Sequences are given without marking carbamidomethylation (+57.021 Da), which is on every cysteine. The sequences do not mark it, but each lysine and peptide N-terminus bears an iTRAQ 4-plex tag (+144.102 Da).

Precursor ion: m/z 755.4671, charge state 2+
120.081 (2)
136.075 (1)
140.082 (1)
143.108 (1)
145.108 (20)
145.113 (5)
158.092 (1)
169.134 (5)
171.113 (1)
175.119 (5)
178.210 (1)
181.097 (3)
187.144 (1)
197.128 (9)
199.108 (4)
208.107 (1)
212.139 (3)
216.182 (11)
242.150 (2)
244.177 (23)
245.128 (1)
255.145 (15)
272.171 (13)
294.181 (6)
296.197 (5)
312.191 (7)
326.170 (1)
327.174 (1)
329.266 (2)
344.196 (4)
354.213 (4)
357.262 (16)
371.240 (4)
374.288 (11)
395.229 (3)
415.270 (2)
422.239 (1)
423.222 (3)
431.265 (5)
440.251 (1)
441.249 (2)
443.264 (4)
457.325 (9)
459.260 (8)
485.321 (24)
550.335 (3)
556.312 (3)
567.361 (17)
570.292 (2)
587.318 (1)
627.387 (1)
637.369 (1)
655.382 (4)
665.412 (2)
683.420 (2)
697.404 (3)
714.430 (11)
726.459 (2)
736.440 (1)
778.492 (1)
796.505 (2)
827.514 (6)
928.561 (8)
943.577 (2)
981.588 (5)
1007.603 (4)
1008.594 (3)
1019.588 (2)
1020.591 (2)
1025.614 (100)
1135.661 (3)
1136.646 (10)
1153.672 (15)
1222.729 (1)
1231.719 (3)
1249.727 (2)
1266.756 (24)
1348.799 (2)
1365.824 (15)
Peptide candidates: {"VLQPTIFPVVPR": 0.99}
Mass error: -0.3 ppm | Share of listed intensity explained: 84% | Backbone bonds with an ion: 10 of 11 | Protein match: Long-chain-fatty-acid--CoA ligase 1 (Acsl1, P41216) | Order taken from the database: P8-V9
Annotation: 175.119 [y1], 272.171 [y2], 371.240 [y3], 567.361 [y5], 714.430 [y6], 827.514 [y7], 928.561 [y8], 1025.614 [y9], 1153.672 [y10], 1266.756 [y11], 244.177 [b1], 357.262 [b2], 485.321 [b3], 683.420 [b5], 796.505 [b6], 943.577 [b7], 158.092 [y1-NH3], 255.145 [y2-NH3], 354.213 [y3-NH3], 550.335 [y5-NH3], 697.404 [y6-NH3], 1007.603 [y9-H2O], 1008.594 [y9-NH3], 1135.661 [y10-H2O], 1136.646 [y10-NH3], 1249.727 [y11-NH3], 665.412 [b5-H2O], 778.492 [b6-H2O], 216.182 [a1], 329.266 [a2], 457.325 [a3], 169.134 [internal-PV-CO], 171.113 [internal-PT-CO], 181.097 [internal-PT-H2O], 197.128 [internal-PV], 199.108 [internal-PT], 242.150 [internal-LQ], 245.128 [internal-FP], 294.181 [internal-PTI-H2O], 296.197 [internal-PVV], 312.191 [internal-PTI], 344.196 [internal-FPV], 440.251 [internal-LQPT], 443.264 [internal-FPVV], 459.260 [internal-PTIF], 556.312 [internal-PTIFP], 655.382 [internal-PTIFPV], 120.081 [immonium F], 145.108 [intact tag]

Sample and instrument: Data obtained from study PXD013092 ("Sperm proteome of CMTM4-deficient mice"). The analysed material came from Mus musculus. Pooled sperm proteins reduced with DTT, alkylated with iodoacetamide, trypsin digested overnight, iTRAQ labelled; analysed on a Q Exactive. Sample details: material: sperm; itraq mix: Cmtm4 knockout and wild type. Digestion enzyme: trypsin. Mass spectrometer used: Q Exactive.